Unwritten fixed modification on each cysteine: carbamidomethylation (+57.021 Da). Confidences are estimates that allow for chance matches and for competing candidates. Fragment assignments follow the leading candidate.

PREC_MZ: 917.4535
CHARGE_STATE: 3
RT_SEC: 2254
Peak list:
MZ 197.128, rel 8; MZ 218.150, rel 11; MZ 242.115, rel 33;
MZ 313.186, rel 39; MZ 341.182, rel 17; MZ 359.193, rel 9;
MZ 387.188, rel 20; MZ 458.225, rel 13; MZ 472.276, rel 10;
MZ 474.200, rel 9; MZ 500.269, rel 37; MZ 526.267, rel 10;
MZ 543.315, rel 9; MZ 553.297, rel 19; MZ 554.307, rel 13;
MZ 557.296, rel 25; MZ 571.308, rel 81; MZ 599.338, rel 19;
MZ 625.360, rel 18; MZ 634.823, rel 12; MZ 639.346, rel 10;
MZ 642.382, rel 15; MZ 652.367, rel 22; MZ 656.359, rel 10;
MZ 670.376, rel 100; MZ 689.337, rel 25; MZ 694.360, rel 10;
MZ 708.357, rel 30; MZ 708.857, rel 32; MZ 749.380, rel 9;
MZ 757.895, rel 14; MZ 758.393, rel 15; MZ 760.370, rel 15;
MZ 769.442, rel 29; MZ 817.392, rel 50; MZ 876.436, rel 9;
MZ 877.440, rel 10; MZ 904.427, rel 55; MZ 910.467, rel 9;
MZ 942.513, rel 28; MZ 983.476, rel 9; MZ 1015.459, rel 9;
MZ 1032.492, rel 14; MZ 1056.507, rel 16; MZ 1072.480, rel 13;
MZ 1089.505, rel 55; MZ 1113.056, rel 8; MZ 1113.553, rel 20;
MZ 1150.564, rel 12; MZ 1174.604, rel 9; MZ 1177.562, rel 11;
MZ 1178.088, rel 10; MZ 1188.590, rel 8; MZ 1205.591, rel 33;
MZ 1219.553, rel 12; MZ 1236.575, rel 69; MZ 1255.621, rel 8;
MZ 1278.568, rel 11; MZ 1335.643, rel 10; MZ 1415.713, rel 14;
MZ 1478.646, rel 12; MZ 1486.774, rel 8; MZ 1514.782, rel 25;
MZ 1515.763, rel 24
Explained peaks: 218.150 (y2 +AK), 689.337 (y6), 760.370 (y7 +A), 817.392 (y8 +G), 904.427 (y9 +S), 1032.492 (y10 +Q), 1089.505 (y11 +G), 1236.575 (y12 +F), 1335.643 (y13 +V), 1056.507 (y19 2+), 1113.056 (y20 2+ +I), 1205.591 (y22 2+ +GQ), 242.115 (b3 +SGP), 341.182 (b4 +V), 526.267 (b6 +GQ), 639.346 (b7 +I), 942.513 (b9 +FR), 634.823 (b12 2+ +PDN), 1415.713 (b13 +F), 708.357 (b13 2+), 1514.782 (b14 +V), 757.895 (b14 2+), 1015.459 (y10-NH3), 1072.480 (y11-NH3), 1219.553 (y12-NH3), 749.380 (b14-NH3 2+), 313.186 (a4), 1486.774 (a14), 197.128 (int PV), 474.200 (int PDNF), 708.857 (b13 2+ 13C), 758.393 (b14 2+ 13C), 1113.553 (y20 2+ 13C)
Top hit: SGPVGQIFRPDNFVFGQSGAGNNWAK (very strong, 99%)
Modifications: none
Precursor error: +0.9 ppm
Intensity explained: 55%
Backbone bonds with an ion: 15 of 25

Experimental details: Organism(s): Musa AAB Group. The sample: material: fruit pulp; extract: phenol extraction, ammonium acetate precipitation, tryptic digest. Proteins were subjected to digestion with trypsin. Acquired on Q Exactive.